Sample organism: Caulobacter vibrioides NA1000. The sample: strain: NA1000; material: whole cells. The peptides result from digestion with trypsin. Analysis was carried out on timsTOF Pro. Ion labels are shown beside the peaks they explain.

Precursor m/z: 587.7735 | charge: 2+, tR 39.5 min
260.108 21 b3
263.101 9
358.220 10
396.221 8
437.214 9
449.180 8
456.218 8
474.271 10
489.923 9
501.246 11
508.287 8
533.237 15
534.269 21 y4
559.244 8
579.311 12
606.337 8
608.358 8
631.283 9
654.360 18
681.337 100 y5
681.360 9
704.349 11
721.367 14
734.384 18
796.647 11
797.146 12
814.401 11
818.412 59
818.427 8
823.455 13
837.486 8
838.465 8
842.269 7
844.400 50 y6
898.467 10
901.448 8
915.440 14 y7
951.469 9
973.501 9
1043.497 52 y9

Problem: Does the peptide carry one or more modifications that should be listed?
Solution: No, none to report.

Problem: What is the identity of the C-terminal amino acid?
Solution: R (arginine).

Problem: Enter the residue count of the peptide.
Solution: Peptide length = 10 residues.

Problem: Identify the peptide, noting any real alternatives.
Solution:
1) MGAAYFDMLR | 99%

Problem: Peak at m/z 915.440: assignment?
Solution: m/z 915.440 is assigned as y7, that is, the last 7 residues (AYFDMLR), charge 1+.

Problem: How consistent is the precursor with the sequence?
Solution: The theoretical value, m/z 587.7728, yields a relative error of +1.2 ppm.

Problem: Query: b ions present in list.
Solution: b3.